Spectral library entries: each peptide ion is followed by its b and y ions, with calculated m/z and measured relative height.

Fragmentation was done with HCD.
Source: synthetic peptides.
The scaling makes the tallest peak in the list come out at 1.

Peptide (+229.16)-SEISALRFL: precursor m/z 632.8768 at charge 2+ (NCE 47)
132.102 <0.060> = y1, 279.170 <0.210> = y2, 317.202 <0.330> = b1,
435.271 <0.120> = y3, 446.245 <1.000> = b2, 493.795 <0.070> = b7²⁺,
548.355 <0.050> = y4, 559.329 <0.430> = b3, 619.393 <0.060> = y5,
646.361 <0.750> = b4, 706.425 <0.130> = y6, 717.398 <0.490> = b5,
819.509 <0.090> = y7, 830.482 <0.120> = b6, 948.551 <0.050> = y8

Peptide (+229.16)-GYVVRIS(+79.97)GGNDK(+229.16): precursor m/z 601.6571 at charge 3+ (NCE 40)
287.192 <0.130> = b1, 376.276 <1.000> = y1, 402.750 <0.490> = b5²⁺,
450.255 <0.300> = b2, 459.292 <0.110> = b6²⁺, 491.303 <0.120> = y2,
549.323 <0.590> = b3, 605.346 <0.100> = y3, 648.392 <0.250> = b4,
662.367 <0.100> = y4, 719.389 <0.190> = y5

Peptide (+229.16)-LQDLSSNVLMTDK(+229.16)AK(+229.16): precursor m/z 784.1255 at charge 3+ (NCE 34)
343.254 <0.375> = b1, 376.276 <0.375> = y1, 402.789 <1.000> = y3²⁺,
447.313 <0.125> = y2, 471.313 <0.125> = b2, 510.826 <0.125> = y5²⁺,
576.347 <0.125> = y6²⁺, 586.340 <0.625> = b3, 632.889 <0.125> = y7²⁺,
699.424 <0.250> = b4, 786.456 <0.125> = b5, 804.571 <0.125> = y3,
883.018 <0.375> = y12²⁺, 987.531 <0.250> = b7, 1004.561 <0.125> = y14²⁺,
1020.645 <0.125> = y5, 1086.599 <0.125> = b8, 1151.686 <0.125> = y6

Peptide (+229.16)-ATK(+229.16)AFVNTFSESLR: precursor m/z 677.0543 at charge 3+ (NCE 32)
175.119 <1.000> = y1, 288.203 <0.080> = y2, 301.207 <0.280> = b1,
375.235 <0.670> = y3, 380.260 <0.330> = b3²⁺, 402.255 <0.080> = b2,
415.779 <0.470> = b4²⁺, 489.313 <0.890> = b5²⁺, 504.278 <0.060> = y4,
538.847 <0.810> = b6²⁺, 591.310 <0.170> = y5, 595.869 <0.550> = b7²⁺,
646.392 <0.720> = b8²⁺, 719.927 <0.270> = b9²⁺, 738.378 <0.210> = y6,
763.443 <0.200> = b10²⁺, 814.454 <0.120> = y12²⁺, 827.964 <0.290> = b11²⁺,
839.426 <0.150> = y7, 864.978 <0.150> = y13²⁺, 871.480 <0.250> = b12²⁺,
928.022 <0.100> = b13²⁺, 953.469 <0.300> = y8, 1052.537 <0.140> = y9,
1199.605 <0.110> = y10, 1270.643 <0.040> = y11